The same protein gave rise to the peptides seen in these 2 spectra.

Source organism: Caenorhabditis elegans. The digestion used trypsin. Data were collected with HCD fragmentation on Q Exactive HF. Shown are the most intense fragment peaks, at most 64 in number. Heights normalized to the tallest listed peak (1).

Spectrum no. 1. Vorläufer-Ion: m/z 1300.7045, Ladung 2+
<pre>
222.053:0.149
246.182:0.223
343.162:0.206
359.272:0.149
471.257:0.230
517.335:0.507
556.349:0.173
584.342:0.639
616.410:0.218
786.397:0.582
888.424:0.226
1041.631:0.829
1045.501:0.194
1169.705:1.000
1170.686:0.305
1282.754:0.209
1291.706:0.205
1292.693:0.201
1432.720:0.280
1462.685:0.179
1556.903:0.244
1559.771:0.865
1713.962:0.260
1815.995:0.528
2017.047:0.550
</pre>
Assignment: KDQVISDTGTSWLGAPNTIVSAIVK 99%
Peak assignments: 246.182 is y2+ | 343.162 is internal DQV | 359.272 is y3+ | 471.257 is b4+ | 517.335 is y5+ | 556.349 is a5+ | 584.342 is b5+ | 616.410 is y6+ | 786.397 is b7+ | 1041.631 is y10+ | 1045.501 is b10+ | 1169.705 is y12+ | 1282.754 is y13+ | 1291.706 is precursor-H2O++ | 1559.771 is b15+ | 1713.962 is y17+ | 2017.047 is y20+

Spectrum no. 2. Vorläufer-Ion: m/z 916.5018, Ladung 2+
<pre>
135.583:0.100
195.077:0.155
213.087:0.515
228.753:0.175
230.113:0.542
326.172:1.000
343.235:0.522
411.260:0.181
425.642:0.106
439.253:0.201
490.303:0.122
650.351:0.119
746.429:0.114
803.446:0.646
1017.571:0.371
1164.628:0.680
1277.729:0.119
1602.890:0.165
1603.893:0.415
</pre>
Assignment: TQPDLIFTIGGAQFPVK 99%
Peak assignments: 213.087 is b2-NH3+ | 230.113 is b2+ | 326.172 is internal PDL | 343.235 is y3+ | 439.253 is internal PDLI | 490.303 is y4+ | 650.351 is b6-H2O+ | 746.429 is y7+ | 803.446 is y8+ | 1017.571 is y10+ | 1164.628 is y11+ | 1277.729 is y12+ | 1602.890 is y15+

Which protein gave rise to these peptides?
Aspartic protease 1 (asp-1, G5EEI4).

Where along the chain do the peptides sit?
KDQVISDTGTSWLGAPNTIVSAIVK (272-296), TQPDLIFTIGGAQFPVK (318-334).

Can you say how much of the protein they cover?
11%, that is 42 of 396 residues.